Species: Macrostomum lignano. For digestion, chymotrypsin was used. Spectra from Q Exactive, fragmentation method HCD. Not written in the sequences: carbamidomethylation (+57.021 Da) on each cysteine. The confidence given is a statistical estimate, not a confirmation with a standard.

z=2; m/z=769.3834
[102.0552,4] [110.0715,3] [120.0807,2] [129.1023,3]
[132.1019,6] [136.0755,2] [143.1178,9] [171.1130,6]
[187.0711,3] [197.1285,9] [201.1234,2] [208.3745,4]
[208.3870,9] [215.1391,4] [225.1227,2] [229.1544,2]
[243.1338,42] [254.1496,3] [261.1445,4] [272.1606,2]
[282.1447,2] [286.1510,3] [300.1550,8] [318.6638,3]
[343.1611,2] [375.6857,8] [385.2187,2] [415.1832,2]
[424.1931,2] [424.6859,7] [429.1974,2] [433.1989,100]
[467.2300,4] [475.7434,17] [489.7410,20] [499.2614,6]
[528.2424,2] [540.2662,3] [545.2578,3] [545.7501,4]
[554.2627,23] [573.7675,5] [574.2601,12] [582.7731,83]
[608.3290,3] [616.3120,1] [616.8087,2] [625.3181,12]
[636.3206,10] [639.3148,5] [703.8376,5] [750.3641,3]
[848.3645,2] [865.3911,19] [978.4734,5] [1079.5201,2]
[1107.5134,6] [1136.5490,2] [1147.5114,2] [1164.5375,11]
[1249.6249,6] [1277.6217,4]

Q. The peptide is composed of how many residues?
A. The peptide is 13 residues long.

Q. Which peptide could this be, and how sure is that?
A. (+42.01)-SRVNHNDIEGIEL, probability 99%

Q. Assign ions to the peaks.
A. {"102.06": "a(1)", "110.07": "Imm-H", "132.10": "y(1)", "143.12": "int. GI-CO", "171.11": "int. GI", "187.07": "int. EG", "243.13": "y(2)-H2O", "261.14": "y(2)", "282.14": "int. IEG-H2O", "286.15": "b(2)", "300.16": "int. IEG", "343.16": "int. NDI", "375.69": "b(6)(2+)", "385.22": "b(3)", "415.18": "int. DIEG", "424.19": "b(7)-H2O(2+)", "424.69": "b(7)-NH3(2+)", "429.20": "int. EGIE", "433.20": "b(7)(2+)", "489.74": "b(8)(2+)", "499.26": "b(4)", "545.26": "b(9)-H2O(2+)", "545.75": "b(9)-NH3(2+)", "554.26": "b(9)(2+)", "573.77": "b(10)-H2O(2+)", "574.26": "b(10)-NH3(2+)", "582.77": "b(10)(2+)", "608.33": "a(5)", "636.32": "b(5)", "639.31": "b(11)(2+)", "703.84": "b(12)(2+)", "750.36": "b(6)", "848.36": "b(7)-NH3", "865.39": "b(7)", "978.47": "b(8)", "1079.52": "a(9)", "1107.51": "b(9)", "1136.55": "a(10)", "1147.51": "b(10)-NH3", "1164.54": "b(10)", "1249.62": "a(11)", "1277.62": "b(11)"}

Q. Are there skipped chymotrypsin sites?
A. Missed sites: 0.